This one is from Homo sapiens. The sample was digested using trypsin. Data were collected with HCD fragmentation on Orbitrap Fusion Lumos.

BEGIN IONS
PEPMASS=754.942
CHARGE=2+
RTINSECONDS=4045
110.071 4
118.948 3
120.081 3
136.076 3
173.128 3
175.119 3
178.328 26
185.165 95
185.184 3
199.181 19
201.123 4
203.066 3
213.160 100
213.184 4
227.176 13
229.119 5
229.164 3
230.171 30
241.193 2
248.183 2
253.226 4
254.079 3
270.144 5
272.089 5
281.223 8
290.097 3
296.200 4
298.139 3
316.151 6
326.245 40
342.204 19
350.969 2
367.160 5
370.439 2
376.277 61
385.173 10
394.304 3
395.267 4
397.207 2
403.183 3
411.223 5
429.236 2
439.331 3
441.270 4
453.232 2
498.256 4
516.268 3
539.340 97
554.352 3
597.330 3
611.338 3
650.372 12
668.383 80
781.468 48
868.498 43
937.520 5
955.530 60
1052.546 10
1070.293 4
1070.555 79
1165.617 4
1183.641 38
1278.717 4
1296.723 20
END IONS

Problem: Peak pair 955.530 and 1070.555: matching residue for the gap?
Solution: The separation is 115.025, consistent with aspartate (D) at residue mass 115.027.

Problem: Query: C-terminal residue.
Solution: Lysine, written K.

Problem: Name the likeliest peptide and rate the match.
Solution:
#1 IVLLDSSLEYK[+229.1629], probability 99%

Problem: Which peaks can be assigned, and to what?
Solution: 136.076: Imm-Y, 173.128: int. SL-CO, 185.165: a2, 199.181: int. LL-CO, 201.123: int. SL, 203.066: int. DS, 213.160: b2, 227.176: int. LL, 229.119: int. LD, 230.171: whole tag, 272.089: int. DSS-H2O, 290.097: int. DSS, 298.139: int. LDS-H2O, 316.151: int. LDS, 326.245: b3, 342.204: int. LLD, 376.277: y1, 403.183: int. LDSS, 429.236: int. LLDS, 439.331: b4, 441.270: int. VLLD, 539.340: y2, 554.352: b5, 650.372: y3-H2O, 668.383: y3, 781.468: y4, 868.498: y5, 937.520: y6-H2O, 955.530: y6, 1052.546: y7-H2O, 1070.555: y7, 1183.641: y8, 1278.717: y9-H2O, 1296.723: y9

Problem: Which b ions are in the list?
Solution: b2, b3, b4 and b5.